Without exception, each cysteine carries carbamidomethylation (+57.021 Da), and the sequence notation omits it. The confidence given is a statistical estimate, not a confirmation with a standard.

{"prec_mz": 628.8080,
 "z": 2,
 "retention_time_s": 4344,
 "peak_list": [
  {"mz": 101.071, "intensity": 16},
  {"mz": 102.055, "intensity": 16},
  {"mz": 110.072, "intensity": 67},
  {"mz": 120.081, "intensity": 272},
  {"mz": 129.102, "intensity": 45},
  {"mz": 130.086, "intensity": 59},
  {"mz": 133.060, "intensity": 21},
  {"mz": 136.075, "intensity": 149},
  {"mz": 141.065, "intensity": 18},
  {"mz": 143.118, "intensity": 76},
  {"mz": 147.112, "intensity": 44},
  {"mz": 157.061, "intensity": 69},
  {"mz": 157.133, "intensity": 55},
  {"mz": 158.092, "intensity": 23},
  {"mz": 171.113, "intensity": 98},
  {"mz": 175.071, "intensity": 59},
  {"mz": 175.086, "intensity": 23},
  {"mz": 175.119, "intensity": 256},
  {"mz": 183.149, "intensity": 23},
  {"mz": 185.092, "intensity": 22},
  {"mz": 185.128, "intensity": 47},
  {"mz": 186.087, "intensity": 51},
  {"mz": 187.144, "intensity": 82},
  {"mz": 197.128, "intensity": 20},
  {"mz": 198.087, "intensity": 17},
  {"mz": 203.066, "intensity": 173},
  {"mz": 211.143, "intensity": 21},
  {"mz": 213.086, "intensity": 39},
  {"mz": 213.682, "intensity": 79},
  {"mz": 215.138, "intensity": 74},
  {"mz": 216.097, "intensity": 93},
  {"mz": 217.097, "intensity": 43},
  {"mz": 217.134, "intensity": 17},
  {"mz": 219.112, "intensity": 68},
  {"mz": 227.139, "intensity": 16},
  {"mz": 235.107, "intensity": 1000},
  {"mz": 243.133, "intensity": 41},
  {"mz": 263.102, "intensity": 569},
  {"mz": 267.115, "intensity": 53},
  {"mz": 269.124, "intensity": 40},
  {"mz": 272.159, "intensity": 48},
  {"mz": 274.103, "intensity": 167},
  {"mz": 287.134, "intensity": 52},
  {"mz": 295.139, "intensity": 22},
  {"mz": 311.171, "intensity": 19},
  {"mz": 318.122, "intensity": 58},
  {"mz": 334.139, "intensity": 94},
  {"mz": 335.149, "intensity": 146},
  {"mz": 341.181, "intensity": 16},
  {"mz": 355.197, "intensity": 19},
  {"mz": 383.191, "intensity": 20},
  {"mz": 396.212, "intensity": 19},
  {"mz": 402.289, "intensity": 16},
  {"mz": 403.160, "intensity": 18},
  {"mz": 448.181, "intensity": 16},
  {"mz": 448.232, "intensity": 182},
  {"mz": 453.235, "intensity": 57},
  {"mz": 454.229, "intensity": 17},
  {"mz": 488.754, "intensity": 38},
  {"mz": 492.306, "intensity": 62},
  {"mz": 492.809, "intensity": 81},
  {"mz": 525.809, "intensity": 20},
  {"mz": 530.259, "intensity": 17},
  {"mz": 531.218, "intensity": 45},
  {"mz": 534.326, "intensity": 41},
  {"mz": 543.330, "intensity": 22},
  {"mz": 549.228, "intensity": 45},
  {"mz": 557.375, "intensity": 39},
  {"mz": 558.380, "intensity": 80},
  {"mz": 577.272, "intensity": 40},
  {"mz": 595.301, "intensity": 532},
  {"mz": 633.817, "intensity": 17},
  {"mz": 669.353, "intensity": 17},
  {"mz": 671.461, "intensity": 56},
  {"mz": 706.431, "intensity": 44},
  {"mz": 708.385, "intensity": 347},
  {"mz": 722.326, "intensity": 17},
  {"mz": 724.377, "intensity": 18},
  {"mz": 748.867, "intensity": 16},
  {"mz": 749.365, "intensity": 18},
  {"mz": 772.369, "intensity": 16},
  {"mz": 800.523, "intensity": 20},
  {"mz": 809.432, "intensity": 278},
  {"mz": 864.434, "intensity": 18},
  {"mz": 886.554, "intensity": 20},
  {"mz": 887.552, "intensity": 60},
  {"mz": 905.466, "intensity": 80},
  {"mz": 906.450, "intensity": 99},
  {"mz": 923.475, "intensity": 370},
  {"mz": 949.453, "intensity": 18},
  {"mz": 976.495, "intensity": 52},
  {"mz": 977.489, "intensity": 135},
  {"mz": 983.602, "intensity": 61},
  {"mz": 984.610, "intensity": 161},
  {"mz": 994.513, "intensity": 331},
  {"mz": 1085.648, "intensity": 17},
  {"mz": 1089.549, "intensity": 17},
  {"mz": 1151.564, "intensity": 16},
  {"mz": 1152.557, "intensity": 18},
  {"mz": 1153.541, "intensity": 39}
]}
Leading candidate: DFANTLFICR
ID confidence: confident, 99%
Calculated monoisotopic mass: 1255.6019 Da | Precursor mass error: -0.4 ppm | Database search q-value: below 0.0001 | Source protein: DIS3-like exonuclease 2 (Dis3l2, Q8CI75) | Neutral mass: 1255.601 Da
Peak annotations:
imm. F 120.081
y1-17 158.092
y1 175.119
AN internal 186.087
TL-28 internal 187.144
TL-18 internal 197.128
NT-18 internal 198.087
TL internal 215.138
NT internal 216.097
FA internal 219.112
a2 235.107
b2 263.102
ANT-18 internal 269.124
ANT internal 287.134
y2-17 318.122
b3 334.139
y2 335.149
y6-18(2+) 396.212
b4 448.181
y3 448.232
y7-18(2+) 453.235
y8-18(2+) 488.754
b5-18 531.218
b5 549.228
y4 595.301
y5 708.385
y6 809.432
y7-18 905.466
y7-17 906.450
y7 923.475
y8-18 976.495
y8-17 977.489
y8 994.513

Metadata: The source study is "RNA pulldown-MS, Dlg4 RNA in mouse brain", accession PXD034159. Material from Mus musculus was analysed. Adult mouse brain lysate incubated with 5'-biotin RNA probes (A or m6A) on streptavidin-agarose, washed, eluted with free biotin; LC-MS/MS on Q Exactive HF, some runs by MudPIT. Enzyme used for proteolysis: trypsin. The mass spectrometer used for acquisition was Q Exactive HF.